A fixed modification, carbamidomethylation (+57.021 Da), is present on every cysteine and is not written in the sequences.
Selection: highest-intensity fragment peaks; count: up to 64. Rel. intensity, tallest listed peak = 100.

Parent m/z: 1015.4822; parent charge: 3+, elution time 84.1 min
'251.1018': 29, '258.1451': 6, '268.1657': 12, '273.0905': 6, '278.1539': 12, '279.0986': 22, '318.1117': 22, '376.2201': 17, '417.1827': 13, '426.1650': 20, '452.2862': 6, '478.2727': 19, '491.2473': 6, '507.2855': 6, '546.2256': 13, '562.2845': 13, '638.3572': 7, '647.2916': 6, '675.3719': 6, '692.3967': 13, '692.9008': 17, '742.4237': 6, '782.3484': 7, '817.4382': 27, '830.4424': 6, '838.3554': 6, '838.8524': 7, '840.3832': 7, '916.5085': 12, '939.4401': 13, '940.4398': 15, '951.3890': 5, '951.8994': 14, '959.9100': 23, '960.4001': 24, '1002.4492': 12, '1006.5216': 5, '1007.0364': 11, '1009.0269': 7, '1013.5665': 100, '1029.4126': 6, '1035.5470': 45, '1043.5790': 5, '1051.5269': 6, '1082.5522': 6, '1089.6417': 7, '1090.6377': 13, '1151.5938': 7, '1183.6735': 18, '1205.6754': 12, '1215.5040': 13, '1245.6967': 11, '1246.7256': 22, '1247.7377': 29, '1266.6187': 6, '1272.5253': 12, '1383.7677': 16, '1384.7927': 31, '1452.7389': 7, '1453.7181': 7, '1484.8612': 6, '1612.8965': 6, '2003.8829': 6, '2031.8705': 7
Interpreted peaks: no assignments
Peptide matches: unassigned
Neutral mass: 3043.425 Da

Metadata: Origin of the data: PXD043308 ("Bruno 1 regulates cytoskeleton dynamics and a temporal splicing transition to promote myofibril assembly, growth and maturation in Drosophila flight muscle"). The biological material was derived from Drosophila melanogaster. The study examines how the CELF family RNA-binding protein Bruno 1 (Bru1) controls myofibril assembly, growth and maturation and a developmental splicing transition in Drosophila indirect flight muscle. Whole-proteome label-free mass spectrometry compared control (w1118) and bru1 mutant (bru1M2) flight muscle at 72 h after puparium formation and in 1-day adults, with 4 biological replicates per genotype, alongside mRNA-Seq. Sample details: material: flight muscle. The proteins underwent trypsin digestion. Fragment spectra were generated by HCD and measured on Q Exactive HF.